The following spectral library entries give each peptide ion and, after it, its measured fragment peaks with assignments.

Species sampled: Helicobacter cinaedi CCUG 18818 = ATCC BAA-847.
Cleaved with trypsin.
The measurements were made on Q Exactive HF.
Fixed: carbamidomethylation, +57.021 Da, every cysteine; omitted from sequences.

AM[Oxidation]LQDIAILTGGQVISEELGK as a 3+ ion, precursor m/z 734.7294
101.07 14 imm Q
114.77 14
120.08 54
121.06 15
128.18 15
129.10 41 y1-H2O
133.09 28
136.08 26
138.05 52
147.11 32 y1
187.11 26 y2-NH3
199.18 31
204.13 39 y2
214.01 76
215.14 20 internal LT
217.08 22 internal SE
219.08 37 b2
233.13 21
275.96 22
277.22 37
287.81 23
304.02 91
317.22 49 y3
446.26 28 y4
662.34 100 y6
688.34 38 b6
689.31 31
759.37 90 b7
775.42 92 y7
874.48 55 y8
1030.28 27
1060.57 25
1116.59 64 y11
1217.63 52 y12
Estimated confidence: very high, 99%